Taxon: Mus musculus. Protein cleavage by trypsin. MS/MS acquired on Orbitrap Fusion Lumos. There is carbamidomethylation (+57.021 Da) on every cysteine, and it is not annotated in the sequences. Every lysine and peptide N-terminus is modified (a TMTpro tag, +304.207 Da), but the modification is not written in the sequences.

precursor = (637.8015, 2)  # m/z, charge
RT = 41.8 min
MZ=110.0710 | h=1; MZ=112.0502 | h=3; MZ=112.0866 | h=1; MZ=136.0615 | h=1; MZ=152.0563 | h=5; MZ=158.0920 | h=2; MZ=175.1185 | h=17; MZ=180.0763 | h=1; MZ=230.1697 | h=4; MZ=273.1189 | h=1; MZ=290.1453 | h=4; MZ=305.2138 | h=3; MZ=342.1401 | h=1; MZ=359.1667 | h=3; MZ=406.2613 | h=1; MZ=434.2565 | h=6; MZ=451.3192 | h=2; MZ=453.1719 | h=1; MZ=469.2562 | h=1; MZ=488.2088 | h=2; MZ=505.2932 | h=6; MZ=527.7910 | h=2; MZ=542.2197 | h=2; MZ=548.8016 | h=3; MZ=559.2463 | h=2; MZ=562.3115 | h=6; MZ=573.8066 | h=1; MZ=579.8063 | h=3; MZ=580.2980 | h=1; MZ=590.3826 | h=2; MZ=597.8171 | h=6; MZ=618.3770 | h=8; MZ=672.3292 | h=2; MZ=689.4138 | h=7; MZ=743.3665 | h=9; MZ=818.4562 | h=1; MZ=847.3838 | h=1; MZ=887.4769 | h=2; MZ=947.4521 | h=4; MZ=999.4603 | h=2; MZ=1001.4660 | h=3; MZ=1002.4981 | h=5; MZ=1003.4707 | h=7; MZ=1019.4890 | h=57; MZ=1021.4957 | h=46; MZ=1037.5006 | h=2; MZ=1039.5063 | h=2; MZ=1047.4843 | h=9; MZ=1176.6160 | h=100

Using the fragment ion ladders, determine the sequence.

From precursor m/z 637.8015 and charge 2+, the neutral mass comes to 1273.588 Da.

Reading the b ions from the N-terminus, with a proton (1.007) as the start:
b1 434.2565: +433.2492 = E with the terminal +304.21
b2 505.2932: +71.0367 = A
b3 618.3770: +113.0838 = L/I
b4 689.4138: +71.0368 = A
b5 818.4562: +129.0424 = E
From the last b ion to the whole peptide (MH+, less water): 438.13 = a stretch that the mass alone does not identify

Result: EALAE[gap 438.13], incomplete where a mass is shown. Mass does not tell L from I, so L stands for either.

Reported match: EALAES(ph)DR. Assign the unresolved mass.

438.13 Da is S(ph)DR, whose residues add up to 438.126.
Whole peptide: calculated 1273.588 Da, measured 1273.588.

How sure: firm
Ions assigned:
| m/z | ion |
|---|---|
| 112.0866 | Imm-R-NH3 |
| 158.0920 | y1-NH3 |
| 175.1185 | y1 |
| 273.1189 | y2-NH3 |
| 290.1453 | y2 |
| 305.2138 | intact tag |
| 359.1667 | y3-H3PO4 |
| 406.2613 | a1 |
| 434.2565 | b1 |
| 488.2088 | y4-H3PO4 |
| 505.2932 | b2 |
| 559.2463 | y5-H3PO4 |
| 590.3826 | a3 |
| 618.3770 | b3 |
| 672.3292 | y6-H3PO4 |
| 689.4138 | b4 |
| 743.3665 | y7-H3PO4 |
| 818.4562 | b5 |
| 887.4769 | b6-H3PO4 |
| 1002.4981 | b7-H3PO4 |